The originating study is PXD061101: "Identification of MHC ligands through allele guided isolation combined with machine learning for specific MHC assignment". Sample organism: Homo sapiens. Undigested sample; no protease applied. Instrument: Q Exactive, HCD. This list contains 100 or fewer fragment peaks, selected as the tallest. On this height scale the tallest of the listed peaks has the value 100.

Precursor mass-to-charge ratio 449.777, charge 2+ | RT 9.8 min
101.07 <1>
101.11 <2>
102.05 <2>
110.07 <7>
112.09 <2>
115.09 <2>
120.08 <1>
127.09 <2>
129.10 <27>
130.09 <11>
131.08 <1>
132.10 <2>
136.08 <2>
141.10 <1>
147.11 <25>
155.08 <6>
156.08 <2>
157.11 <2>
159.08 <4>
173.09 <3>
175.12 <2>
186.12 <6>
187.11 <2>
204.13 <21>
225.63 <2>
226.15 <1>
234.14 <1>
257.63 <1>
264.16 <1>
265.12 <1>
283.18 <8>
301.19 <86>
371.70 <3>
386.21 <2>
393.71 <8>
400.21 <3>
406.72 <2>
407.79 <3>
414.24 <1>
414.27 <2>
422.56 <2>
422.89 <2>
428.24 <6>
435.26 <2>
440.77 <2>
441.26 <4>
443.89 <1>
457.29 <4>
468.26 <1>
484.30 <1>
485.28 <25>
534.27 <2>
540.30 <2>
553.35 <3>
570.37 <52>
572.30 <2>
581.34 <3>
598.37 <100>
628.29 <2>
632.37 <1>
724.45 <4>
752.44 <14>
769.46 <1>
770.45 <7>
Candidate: RVGTALPGK (prob. 99%)
Elemental formula: C39H71N13O11
Monoisotopic mass: 897.5396 Da
Bonds covered: 4 of 8
Source protein: 1,4-alpha-glucan-branching enzyme (GBE1, Q04446)
Species: Homo sapiens
Order taken from the database: R1-A5
Peak assignments: b6 598.37 | y3 301.19 | a6 570.37 | y1-H2O 129.10 | y1 147.11 | b5 485.28 | y2 204.13 | b8 752.44 | y1-NH3 130.09 | y3-H2O 283.18 | y2-H2O 186.12 | int(PG) 155.08 | int(GT) 159.08 | prec-NH3++ 441.26 | a5 457.29 | a8 724.45 | int(TA) 173.09 | b6-NH3 581.34 | immonium K 101.11 | y4 414.27 | immonium R-NH3 112.09 | prec-H2O++ 440.77 | int(PG-CO) 127.09 | y2-NH3 187.11 | b5-H2O++ 234.14 | int(GT-CO) 131.08 | b5-NH3 468.26